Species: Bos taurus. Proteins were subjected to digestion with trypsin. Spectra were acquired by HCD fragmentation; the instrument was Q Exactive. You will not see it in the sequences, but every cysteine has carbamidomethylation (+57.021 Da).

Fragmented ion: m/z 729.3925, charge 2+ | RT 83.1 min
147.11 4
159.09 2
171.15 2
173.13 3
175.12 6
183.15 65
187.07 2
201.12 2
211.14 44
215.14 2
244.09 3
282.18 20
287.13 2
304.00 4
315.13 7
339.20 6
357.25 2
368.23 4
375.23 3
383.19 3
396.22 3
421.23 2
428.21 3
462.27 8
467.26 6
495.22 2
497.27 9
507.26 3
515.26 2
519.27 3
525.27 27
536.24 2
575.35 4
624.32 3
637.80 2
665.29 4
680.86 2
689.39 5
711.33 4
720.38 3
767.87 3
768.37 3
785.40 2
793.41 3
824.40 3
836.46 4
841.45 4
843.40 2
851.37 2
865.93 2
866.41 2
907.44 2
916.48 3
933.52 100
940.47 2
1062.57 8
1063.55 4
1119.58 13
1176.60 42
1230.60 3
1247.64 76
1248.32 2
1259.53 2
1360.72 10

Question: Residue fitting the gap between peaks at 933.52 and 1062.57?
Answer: The step is 129.05; glutamate (E) has residue mass 129.04 and matches it.

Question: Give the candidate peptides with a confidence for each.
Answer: PLAGGEPFNLSSLR
Probability: 0.99
Lower-ranked matches: none in contention

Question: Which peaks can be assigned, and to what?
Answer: 933.52 y(8); 1247.64 y(12); 183.15 a(2); 211.14 b(2); 1176.60 y(11); 525.27 b(6); 282.18 b(3); 1119.58 y(10); 1360.72 y(13); 497.27 a(6); 1062.57 y(9); 462.27 y(4); 315.13 int AGGE; 467.26 y(8) 2+; 175.12 y(1); 339.20 b(4); 689.39 y(6); 575.35 y(5); 368.23 a(5); 836.46 y(7); 916.48 y(8)-NH3; 624.32 y(12) 2+; 375.23 y(3); 244.09 int GGE; 720.38 precursor-H2O 2+; 396.22 b(5); 1230.60 y(12)-NH3; 173.13 int LS-CO; 507.26 b(6)-H2O; 187.07 int GE; 680.86 y(13) 2+; 866.41 b(9)-NH3; 201.12 int LS

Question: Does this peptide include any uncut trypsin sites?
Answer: None present.

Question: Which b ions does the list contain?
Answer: b2, b3, b4, b5 and b6.